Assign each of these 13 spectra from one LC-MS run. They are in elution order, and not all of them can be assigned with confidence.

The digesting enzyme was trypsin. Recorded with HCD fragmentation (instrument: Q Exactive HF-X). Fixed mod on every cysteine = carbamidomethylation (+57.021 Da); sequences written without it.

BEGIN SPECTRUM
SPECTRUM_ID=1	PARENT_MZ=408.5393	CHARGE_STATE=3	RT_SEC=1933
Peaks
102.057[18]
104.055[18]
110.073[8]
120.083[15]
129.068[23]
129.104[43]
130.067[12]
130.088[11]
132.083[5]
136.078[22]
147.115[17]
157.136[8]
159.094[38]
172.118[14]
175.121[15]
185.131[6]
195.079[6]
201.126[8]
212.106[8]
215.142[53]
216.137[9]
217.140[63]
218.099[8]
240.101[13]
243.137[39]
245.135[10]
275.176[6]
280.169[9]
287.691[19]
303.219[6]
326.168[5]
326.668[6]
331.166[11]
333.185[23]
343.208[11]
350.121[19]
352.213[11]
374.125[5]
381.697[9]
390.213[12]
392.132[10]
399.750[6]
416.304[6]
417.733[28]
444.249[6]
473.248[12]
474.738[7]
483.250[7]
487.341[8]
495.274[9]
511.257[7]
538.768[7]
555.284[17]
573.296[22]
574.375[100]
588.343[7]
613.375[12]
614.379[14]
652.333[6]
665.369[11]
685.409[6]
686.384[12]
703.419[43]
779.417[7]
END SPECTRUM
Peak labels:
- 147.115: y1 +K
- 665.369: y6
- 333.185: y6^2
- 779.417: y7 +N
- 390.213: y7^2
- 483.250: y8^2 +W
- 129.104: y1-H2O
- 130.088: y1-NH3
- 130.067: y2-NH3^2
- 444.249: y4-NH3
- 381.697: y7-NH3^2
- 474.738: y8-NH3^2
- 538.768: y9-NH3^2
- 240.101: b2-H2O
- 102.057: a1
- 120.083: imm. F
- 159.094: imm. W
Candidate peptides:
- EQWNGFKGEK picked at isotope +1 [75%]
Observed mass: 1222.596 Da (M+1 peak)

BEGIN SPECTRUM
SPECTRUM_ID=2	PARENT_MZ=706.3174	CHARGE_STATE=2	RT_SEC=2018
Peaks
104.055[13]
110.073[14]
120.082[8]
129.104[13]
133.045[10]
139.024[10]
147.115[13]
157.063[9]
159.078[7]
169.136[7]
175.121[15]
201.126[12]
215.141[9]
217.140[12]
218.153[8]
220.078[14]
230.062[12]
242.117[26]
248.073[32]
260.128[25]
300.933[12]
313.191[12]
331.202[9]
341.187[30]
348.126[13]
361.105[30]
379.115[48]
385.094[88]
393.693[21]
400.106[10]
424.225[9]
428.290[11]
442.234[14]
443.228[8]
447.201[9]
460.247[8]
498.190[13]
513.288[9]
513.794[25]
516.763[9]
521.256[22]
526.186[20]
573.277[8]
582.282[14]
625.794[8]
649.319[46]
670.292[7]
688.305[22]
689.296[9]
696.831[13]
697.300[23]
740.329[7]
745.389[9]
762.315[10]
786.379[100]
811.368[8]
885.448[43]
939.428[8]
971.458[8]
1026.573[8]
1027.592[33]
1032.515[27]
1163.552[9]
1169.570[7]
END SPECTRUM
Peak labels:
- 175.121: y1 +R
- 521.256: y4 +TMN
- 649.319: y5 +Q
- 786.379: y6 +H
- 393.693: y6^2
- 885.448: y7 +V
- 443.228: y7^2
- 1032.515: y8 +F
- 516.763: y8^2
- 1163.552: y9 +M
- 582.282: y9^2
- 625.794: y10^2 +S
- 248.073: b2 +CS
- 379.115: b3 +M
- 526.186: b4 +F
- 762.315: b6 +VH
- 573.277: y9-H2O^2
- 230.062: b2-H2O
- 361.105: b3-H2O
- 133.045: a1
- 220.078: a2
- 498.190: a4
- 697.300: precursor-NH3^2
- 104.055: imm. M
- 110.073: imm. H
- 120.082: imm. F
Candidate peptides:
- CSMFVHQTMNR picked at isotope +1 [99%]
PTMs: only the fixed ones; Monoisotopic mass: 1409.6002 Da; Matched intensity: 51%; Bond coverage: 8 of 10; Observed mass: 1410.620 Da (M+1 peak)

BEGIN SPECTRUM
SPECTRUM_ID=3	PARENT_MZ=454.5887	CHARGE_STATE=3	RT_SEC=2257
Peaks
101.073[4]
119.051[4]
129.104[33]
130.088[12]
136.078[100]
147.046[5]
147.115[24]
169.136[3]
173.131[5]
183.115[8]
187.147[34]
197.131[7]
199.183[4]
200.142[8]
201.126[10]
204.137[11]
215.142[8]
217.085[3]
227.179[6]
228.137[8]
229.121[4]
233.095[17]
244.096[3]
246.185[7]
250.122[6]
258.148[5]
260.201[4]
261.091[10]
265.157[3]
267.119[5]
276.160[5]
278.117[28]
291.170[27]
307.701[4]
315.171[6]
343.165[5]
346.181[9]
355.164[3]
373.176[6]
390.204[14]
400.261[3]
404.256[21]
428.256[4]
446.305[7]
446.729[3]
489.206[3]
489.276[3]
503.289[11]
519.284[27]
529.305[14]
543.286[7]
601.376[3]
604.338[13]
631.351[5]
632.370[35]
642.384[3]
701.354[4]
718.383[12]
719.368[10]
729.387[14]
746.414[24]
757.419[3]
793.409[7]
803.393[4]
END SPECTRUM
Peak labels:
- 147.115: y1 +K
- 276.160: y2 +E
- 390.204: y3 +N
- 503.289: y4 +L
- 604.338: y5 +T
- 719.368: y6 +D
- 215.142: b2 +TL
- 529.305: b5 +KAD
- 265.157: b5^2
- 642.384: b6 +I
- 757.419: b7 +D
- 129.104: y1-H2O
- 130.088: y1-NH3
- 258.148: y2-H2O
- 373.176: y3-NH3
- 701.354: y6-H2O
- 197.131: b2-H2O
- 187.147: a2
- 315.171: internal-KAD
- 428.256: internal-LKAD
Candidate peptides:
- TLKADIDTLNEK picked at isotope +1 [99%]
PTMs: none; Monoisotopic mass: 1359.7246 Da; Matched intensity: 31%; Bond coverage: 8 of 11; Observed mass: 1360.744 Da (M+1 peak)

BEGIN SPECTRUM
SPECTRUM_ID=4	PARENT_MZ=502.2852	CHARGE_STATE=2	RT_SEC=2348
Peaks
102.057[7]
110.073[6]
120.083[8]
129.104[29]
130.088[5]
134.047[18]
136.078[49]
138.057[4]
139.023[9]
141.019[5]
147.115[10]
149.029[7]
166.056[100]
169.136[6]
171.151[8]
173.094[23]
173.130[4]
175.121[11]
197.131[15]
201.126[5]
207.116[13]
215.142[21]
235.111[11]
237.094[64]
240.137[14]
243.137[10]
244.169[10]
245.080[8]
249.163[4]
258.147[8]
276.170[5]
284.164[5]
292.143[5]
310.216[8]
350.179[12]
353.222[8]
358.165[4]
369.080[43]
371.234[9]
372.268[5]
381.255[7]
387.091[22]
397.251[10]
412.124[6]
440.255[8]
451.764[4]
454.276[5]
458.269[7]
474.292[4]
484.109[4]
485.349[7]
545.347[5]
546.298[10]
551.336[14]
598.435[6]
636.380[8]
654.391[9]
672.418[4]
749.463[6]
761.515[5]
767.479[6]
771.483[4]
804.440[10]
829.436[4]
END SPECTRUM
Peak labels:
- 166.056: y1 +M(+15.99)
- 237.094: y2 +A
- 350.179: y3 +L
- 546.298: y5 +PV
- 258.147: b2 +EK
- 371.234: b3 +L
- 458.269: b4 +S
- 654.391: b6 +PV
- 767.479: b7 +L
- 173.094: y2-CH4SO
- 240.137: b2-H2O
- 353.222: b3-H2O
- 440.255: b4-H2O
- 636.380: b6-H2O
- 749.463: b7-H2O
- 102.057: a1
- 284.164: internal-SPV
- 310.216: internal-PVL
- 381.255: internal-PVLA
- 397.251: internal-LSPV
Candidate peptides:
- EKLSPVLAM(+15.99) [99%]
PTMs: oxidation on M9; Monoisotopic mass: 1002.5420 Da; Matched intensity: 43%; Bond coverage: 6 of 8; Observed mass: 1002.556 Da

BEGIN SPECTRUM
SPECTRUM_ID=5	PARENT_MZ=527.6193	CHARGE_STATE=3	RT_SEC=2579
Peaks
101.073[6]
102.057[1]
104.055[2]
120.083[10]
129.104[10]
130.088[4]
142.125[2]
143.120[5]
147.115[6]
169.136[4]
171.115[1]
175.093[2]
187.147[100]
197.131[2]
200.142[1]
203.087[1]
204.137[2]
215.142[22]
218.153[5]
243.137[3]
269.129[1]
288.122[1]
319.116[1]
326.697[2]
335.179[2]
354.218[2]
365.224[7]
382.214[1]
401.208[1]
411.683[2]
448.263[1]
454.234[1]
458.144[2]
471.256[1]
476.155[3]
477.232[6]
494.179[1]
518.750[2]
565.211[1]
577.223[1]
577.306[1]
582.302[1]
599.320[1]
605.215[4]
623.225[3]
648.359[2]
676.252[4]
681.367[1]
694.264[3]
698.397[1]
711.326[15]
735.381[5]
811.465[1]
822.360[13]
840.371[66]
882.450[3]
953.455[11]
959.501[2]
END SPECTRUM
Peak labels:
- 147.115: y1 +K
- 204.137: y2 +G
- 335.179: y3 +M
- 448.263: y4 +L
- 577.306: y5 +E
- 735.381: y7 +SA
- 882.450: y8 +F
- 471.256: b4
- 599.320: b5 +Q
- 698.397: b6 +V
- 129.104: y1-H2O
- 130.088: y1-NH3
- 454.234: b4-NH3
- 582.302: b5-NH3
- 681.367: b6-NH3
- 101.073: a1
- 200.142: a2
- 102.057: imm. E
- 104.055: imm. M
- 120.083: imm. F
Candidate peptides:
- QVKDQVFSAELMGK picked at isotope +1 [90%]
PTMs: none; Monoisotopic mass: 1578.8076 Da; Matched intensity: 17%; Bond coverage: 9 of 13; Observed mass: 1579.836 Da (M+1 peak)

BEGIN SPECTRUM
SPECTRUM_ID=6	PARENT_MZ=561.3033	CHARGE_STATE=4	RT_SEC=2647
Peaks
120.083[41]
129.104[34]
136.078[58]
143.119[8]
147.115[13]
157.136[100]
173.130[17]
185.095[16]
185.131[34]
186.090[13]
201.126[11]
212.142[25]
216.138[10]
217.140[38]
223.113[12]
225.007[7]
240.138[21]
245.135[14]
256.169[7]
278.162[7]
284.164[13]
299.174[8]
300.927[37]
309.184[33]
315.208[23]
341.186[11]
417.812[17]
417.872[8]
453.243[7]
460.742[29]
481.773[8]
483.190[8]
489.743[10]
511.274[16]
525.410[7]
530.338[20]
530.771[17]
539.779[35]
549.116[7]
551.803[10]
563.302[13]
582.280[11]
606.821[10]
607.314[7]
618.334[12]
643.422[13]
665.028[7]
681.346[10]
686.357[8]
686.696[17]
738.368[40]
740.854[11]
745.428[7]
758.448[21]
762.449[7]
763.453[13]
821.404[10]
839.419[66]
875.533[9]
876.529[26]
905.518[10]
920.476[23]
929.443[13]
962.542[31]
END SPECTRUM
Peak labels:
- 147.115: y1 +K
- 315.208: y3 +PA
- 530.338: y5 +SK
- 643.422: y6 +I
- 758.448: y7 +D
- 905.518: y8 +F
- 962.542: y9 +G
- 481.773: y9^2
- 563.302: y10^2 +Y
- 606.821: y11^2 +S
- 686.357: y19^3
- 185.131: b2 +AL
- 129.104: y1-H2O
- 201.126: y2-NH3
- 157.136: a2
- 299.174: internal-LGQ
- 483.190: internal-YGFD
- 120.083: imm. F
- 136.078: imm. Y
- 686.696: y19^3 isotope
Candidate peptides:
- ALGQLKEM(+15.99)AASYGFDISKPAK picked at isotope +1 [98%]
PTMs: oxidation on M8; Monoisotopic mass: 2240.1511 Da; Matched intensity: 40%; Bond coverage: 10 of 20; Observed mass: 2241.184 Da (M+1 peak)

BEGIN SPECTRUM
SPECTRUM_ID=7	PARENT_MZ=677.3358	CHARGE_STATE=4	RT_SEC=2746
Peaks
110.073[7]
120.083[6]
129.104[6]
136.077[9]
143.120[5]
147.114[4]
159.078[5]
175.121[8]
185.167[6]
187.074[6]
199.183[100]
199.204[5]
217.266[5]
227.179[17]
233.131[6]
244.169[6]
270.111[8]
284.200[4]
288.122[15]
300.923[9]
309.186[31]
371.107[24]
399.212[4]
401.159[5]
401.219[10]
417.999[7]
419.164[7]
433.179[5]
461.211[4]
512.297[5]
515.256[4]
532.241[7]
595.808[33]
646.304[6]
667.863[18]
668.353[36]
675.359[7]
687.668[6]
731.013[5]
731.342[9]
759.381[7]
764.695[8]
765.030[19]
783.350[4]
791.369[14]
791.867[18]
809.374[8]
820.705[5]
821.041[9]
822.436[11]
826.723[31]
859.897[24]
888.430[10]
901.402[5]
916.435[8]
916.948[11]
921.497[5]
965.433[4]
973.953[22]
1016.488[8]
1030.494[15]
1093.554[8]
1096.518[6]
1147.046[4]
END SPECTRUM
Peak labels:
- 175.121: y1 +R
- 401.219: y3 +PE
- 515.256: y4 +N
- 646.304: y5 +M
- 759.381: y6 +L
- 888.430: y7 +E
- 1016.488: y8 +Q
- 791.369: y13^2
- 859.897: y14^2 +H
- 916.435: y15^2 +I
- 973.953: y16^2 +D
- 1030.494: y17^2 +I
- 731.013: y18^3 +M
- 764.695: y19^3 +T
- 826.723: y21^3 +GE
- 227.179: b2 +LI
- 284.200: b3 +G
- 965.433: y16-NH3^2
- 199.183: a2
- 159.078: internal-GE-CO
- 187.074: internal-GE
- 270.111: internal-GET-H2O
- 288.122: internal-GET
- 419.164: internal-GETM
- 461.211: internal-TMID
- 110.073: imm. H
- 731.342: y18^3 isotope
- 765.030: y19^3 isotope
- 791.867: y13^2 isotope
Candidate peptides:
- LIGETMIDIHGQNEHQELMNPER picked at isotope +2 [99%]
PTMs: none; Monoisotopic mass: 2703.2745 Da; Matched intensity: 55%; Bond coverage: 16 of 22; Observed mass: 2705.314 Da (M+2 peak)

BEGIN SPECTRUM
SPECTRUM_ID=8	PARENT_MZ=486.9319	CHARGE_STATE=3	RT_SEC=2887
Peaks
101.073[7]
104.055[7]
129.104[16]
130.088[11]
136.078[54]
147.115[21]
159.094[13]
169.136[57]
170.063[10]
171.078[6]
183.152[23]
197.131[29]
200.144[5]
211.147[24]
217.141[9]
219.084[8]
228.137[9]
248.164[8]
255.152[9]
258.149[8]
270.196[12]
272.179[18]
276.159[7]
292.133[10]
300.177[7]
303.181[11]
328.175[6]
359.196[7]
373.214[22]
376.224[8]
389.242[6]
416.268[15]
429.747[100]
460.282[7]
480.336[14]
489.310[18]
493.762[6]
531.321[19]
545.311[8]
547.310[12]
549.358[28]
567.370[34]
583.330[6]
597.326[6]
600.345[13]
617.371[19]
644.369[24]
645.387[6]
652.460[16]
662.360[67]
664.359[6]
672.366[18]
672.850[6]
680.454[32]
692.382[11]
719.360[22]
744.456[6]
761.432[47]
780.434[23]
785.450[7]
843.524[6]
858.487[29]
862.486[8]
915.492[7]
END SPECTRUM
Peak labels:
- 147.115: y1 +K
- 493.762: y8^2
- 672.850: y11^2 +MNL
- 130.088: y1-NH3
- 258.149: y2-NH3
- 217.141: a2
- 104.055: imm. M
Candidate peptides:
- LMNLHAFNLEQK picked at isotope +1 [35%]
Observed mass: 1457.774 Da (M+1 peak)

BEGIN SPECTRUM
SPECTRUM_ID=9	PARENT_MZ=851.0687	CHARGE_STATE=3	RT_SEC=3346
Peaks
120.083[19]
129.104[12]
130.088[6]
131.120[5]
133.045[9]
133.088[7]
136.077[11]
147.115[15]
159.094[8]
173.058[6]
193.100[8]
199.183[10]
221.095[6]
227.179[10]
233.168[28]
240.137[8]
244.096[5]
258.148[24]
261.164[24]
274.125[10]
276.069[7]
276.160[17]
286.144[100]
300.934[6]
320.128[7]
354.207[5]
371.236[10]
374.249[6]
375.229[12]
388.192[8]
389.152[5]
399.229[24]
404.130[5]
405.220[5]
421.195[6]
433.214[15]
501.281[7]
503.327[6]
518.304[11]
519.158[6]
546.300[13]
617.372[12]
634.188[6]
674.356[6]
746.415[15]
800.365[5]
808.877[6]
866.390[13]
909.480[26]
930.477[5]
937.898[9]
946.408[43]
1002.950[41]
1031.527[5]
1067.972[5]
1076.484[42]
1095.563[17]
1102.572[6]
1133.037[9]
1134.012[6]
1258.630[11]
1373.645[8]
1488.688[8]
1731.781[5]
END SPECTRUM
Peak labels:
- 147.115: y1 +K
- 276.160: y2 +E
- 375.229: y3 +V
- 503.327: y4 +K
- 617.372: y5 +N
- 746.415: y6 +E
- 909.480: y7 +Y
- 1095.563: y8 +W
- 1258.630: y9 +Y
- 1373.645: y10 +D
- 1488.688: y11 +D
- 808.877: y12^2 +Q
- 1731.781: y13 +D
- 866.390: y13^2
- 946.408: y14^2 +C
- 1002.950: y15^2 +L
- 1076.484: y16^2 +F
- 1133.037: y17^2 +L
- 173.058: b2 +GD
- 286.144: b3 +I
- 399.229: b4 +L
- 546.300: b5 +F
- 129.104: y1-H2O
- 130.088: y1-NH3
- 800.365: y12-NH3^2
- 937.898: y14-NH3^2
- 1067.972: y16-NH3^2
- 258.148: a3
- 371.236: a4
- 518.304: a5
- 199.183: internal-IL-CO
- 227.179: internal-IL
- 233.168: internal-LF-CO
- 244.096: internal-DQ
- 261.164: internal-LF
- 274.125: internal-LC
- 276.069: internal-CD
- 374.249: internal-ILF
- 389.152: internal-LCD
- 404.130: internal-CDQ
- 421.195: internal-FLC
- 519.158: internal-CDQD
- 120.083: imm. F
- 133.045: imm. C(cam)
- 136.077: imm. Y
- 159.094: imm. W
Candidate peptides:
- GDILFLCDQDDYWYENKVEK picked at isotope +1 [99%]
PTMs: only the fixed ones; Monoisotopic mass: 2549.1421 Da; Matched intensity: 85%; Bond coverage: 18 of 19; Observed mass: 2550.184 Da (M+1 peak)

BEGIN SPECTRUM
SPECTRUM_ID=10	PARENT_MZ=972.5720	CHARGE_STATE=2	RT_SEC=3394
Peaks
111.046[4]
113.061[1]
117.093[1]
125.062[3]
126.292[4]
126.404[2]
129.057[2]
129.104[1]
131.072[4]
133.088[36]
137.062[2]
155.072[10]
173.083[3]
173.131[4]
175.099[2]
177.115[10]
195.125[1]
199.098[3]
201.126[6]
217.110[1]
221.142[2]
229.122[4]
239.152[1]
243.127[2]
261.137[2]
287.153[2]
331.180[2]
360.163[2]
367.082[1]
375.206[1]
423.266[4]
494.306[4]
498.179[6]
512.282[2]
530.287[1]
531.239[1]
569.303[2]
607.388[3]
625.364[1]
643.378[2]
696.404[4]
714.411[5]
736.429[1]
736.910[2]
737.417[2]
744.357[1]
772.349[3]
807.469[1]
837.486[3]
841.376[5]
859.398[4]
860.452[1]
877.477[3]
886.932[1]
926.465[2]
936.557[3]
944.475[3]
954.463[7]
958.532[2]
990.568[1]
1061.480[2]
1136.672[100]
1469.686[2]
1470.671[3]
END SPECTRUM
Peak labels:
- 423.266: y3 +YLK
- 494.306: y4 +A
- 607.388: y5 +L
- 736.429: y6 +E
- 837.486: y7 +T
- 936.557: y8 +V
- 1136.672: y10 +SL
- 129.104: y1-H2O
- 990.568: b10-H2O
Candidate peptides:
- NGVVVNPKSLVTELAYLK [40%]
Observed mass: 1943.129 Da

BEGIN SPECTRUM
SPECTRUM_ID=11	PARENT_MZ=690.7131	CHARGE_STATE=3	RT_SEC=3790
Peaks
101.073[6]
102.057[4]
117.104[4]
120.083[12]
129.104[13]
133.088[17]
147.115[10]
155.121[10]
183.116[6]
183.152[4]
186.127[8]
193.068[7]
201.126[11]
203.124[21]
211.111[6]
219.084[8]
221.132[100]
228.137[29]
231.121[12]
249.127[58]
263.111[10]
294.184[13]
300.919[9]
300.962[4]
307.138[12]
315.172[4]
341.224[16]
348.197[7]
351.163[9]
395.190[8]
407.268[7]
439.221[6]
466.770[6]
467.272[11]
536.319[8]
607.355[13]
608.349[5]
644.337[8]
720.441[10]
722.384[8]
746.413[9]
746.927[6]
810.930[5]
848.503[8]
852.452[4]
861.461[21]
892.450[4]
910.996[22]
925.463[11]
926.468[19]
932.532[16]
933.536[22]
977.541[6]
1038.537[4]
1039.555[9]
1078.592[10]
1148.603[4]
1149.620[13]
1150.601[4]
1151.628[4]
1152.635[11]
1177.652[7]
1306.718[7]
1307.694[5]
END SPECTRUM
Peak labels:
- 147.115: y1 +K
- 294.184: y2 +F
- 407.268: y3 +L
- 536.319: y4 +E
- 607.355: y5 +A
- 720.441: y6 +L
- 848.503: y7 +Q
- 977.541: y8 +E
- 1078.592: y9 +T
- 1177.652: y10 +V
- 1306.718: y11 +E
- 746.413: y13^2 +GK
- 810.930: y14^2 +E
- 861.461: y15^2 +T
- 910.996: y16^2 +V
- 249.127: b2 +TF
- 348.197: b3 +V
- 892.450: b8
- 129.104: y1-H2O
- 852.452: y15-H2O^2
- 221.132: a2
- 183.116: internal-VT-H2O
- 186.127: internal-GK
- 201.126: internal-VT
- 315.172: internal-EGK
- 101.073: imm. Q
- 102.057: imm. E
- 120.083: imm. F
Candidate peptides:
- TFVTEGKEVTEQLAELFK picked at isotope +1 [99%]
PTMs: none; Monoisotopic mass: 2068.0728 Da; Matched intensity: 52%; Bond coverage: 15 of 17; Observed mass: 2069.117 Da (M+1 peak)

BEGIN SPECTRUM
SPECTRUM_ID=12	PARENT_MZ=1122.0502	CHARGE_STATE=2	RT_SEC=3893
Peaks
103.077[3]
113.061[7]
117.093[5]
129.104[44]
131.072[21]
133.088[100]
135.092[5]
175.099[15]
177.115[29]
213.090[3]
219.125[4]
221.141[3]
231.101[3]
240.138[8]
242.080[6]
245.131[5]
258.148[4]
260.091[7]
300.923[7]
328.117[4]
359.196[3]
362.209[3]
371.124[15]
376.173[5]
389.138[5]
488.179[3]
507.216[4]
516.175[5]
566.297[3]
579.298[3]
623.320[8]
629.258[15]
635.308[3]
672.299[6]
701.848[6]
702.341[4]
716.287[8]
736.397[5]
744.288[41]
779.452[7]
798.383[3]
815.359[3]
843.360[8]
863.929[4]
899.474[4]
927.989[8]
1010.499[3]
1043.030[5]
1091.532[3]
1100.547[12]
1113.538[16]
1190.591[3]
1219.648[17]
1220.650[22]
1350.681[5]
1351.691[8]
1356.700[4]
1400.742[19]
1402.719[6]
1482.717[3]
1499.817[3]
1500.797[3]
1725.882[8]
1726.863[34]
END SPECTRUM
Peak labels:
- 362.209: y3 +NTK
- 566.297: y5 +GF
- 623.320: y6 +G
- 736.397: y7 +L
- 899.474: y8 +Y
- 1190.591: y10 +YQ
- 1400.742: y12 +PL
- 1499.817: y13 +V
- 516.175: b5
- 629.258: b6 +L
- 744.288: b7 +D
- 843.360: b8 +V
- 129.104: y1-H2O
- 1010.499: y9-NH3
- 488.179: a5
- 815.359: a8
- 1113.538: precursor-NH3^2
Candidate peptides:
- AAADYLDVPLYQYLGGFNTK with an aluminium ion in place of three protons (+23.958 Da) (unlocalised) [90%]
Observed mass: 2242.086 Da

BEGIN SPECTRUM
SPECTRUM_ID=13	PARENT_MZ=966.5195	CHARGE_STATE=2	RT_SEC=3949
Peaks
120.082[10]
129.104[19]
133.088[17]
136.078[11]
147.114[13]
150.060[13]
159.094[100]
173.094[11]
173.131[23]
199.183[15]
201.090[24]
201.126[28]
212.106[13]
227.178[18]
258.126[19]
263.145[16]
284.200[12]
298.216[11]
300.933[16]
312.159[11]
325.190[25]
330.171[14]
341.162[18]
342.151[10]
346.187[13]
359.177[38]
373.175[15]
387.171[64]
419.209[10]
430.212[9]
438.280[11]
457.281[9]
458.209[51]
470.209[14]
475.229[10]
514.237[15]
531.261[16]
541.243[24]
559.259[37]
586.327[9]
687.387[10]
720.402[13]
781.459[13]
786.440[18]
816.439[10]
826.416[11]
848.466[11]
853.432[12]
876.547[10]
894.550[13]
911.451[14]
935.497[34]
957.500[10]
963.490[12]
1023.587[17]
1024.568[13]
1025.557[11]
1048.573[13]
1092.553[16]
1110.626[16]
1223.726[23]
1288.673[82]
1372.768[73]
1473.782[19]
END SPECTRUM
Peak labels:
- 150.060: y1 +M
- 263.145: y2 +L
- 720.402: y6
- 848.466: y7 +Q
- 935.497: y8 +S
- 1372.768: y12
- 201.090: b2 +AE
- 387.171: b3 +W
- 458.209: b4 +A
- 559.259: b5 +T
- 541.243: b5-H2O
- 173.094: a2
- 359.177: a3
- 430.212: a4
- 531.261: a5
- 957.500: precursor-NH3^2
- 173.131: internal-IS-CO
- 199.183: internal-LI-CO
- 201.126: internal-IS
- 212.106: internal-PN
- 227.178: internal-LI
- 258.126: internal-WA
- 312.159: internal-IES-H2O
- 325.190: internal-PNL
- 330.171: internal-IES
- 438.280: internal-PNLI
- 457.281: internal-ISQK
- 159.094: imm. W
Candidate peptides:
- AEWATPNLISQKIESLM picked at isotope +1 [99%]
PTMs: none; Monoisotopic mass: 1929.9870 Da; Matched intensity: 57%; Bond coverage: 9 of 16; Observed mass: 1931.024 Da (M+1 peak)